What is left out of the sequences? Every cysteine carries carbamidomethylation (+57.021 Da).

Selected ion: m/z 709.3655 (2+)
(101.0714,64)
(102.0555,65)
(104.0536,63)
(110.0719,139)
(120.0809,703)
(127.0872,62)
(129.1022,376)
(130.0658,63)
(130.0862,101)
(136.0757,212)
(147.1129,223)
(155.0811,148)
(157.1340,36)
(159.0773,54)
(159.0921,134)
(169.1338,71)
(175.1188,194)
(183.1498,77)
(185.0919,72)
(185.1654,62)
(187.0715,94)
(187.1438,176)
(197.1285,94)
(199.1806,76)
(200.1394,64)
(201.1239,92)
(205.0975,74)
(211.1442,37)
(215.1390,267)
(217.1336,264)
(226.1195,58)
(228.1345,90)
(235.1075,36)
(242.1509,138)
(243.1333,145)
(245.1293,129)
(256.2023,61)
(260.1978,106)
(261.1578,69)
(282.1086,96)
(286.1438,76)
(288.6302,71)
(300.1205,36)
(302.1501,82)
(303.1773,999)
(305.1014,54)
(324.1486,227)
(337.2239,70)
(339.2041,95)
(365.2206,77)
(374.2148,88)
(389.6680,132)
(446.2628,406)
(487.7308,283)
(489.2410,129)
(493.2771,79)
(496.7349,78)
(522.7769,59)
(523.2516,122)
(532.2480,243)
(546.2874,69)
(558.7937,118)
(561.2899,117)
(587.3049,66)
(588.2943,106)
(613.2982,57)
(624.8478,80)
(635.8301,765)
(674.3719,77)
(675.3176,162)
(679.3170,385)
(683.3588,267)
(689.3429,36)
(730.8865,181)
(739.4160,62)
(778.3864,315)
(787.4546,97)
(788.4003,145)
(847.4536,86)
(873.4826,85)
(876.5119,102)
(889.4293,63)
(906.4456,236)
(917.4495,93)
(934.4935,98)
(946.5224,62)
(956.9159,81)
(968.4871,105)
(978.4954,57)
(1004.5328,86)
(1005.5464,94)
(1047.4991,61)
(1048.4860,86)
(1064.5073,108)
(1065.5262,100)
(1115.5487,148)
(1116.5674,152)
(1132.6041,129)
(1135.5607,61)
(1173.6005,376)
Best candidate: FPGPLQVFGGDQR
Conf.: 0.99
Alternative assignments: none
Formula: C65H96N18O18 | Calculated monoisotopic mass: 1416.7150 Da | Precursor mass error: +1.0 ppm | Bond coverage: 9 of 12 | Source protein: hydroxyacylglutathione hydrolase (PSYICH_LOCUS1822, A0A9P0CLF1) | Residues: 116-128 | Residues the ladder does not order: P4-L5, G9-D11
Ions assigned: y2 at 303.1773, y12 2+ at 635.8301, imm F at 120.0809, y6 at 679.3170, y11 at 1173.6005, y7 at 778.3864, a2 at 217.1336, y5 at 532.2480, y8 at 906.4456, y1 at 175.1188, b11 at 1115.5487, b2 at 245.1293, y10 2+ at 558.7937, int. PLQ at 339.2041, b3 at 302.1501, int. PGPLQ at 493.2771, int. PGPL at 365.2206, y11 2+ at 587.3049, imm Q at 101.0714, b7 at 739.4160
Looks chimeric with: FGFSMTSLGDINK (2+, m/z 708.84): y1 at 147.1129, b2 at 205.0975, y2 at 261.1578, y5 at 546.2874, y8 at 847.4536, y9 at 978.4954, y10 at 1065.5262

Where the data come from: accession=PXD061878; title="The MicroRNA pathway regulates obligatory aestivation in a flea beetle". Source organism: Psylliodes chrysocephalus. Conditions of this sample: material: whole body, adult females (pool of 4). Proteins were cut into peptides with trypsin. For these measurements the instrument was Q Exactive and fragmentation was done by HCD.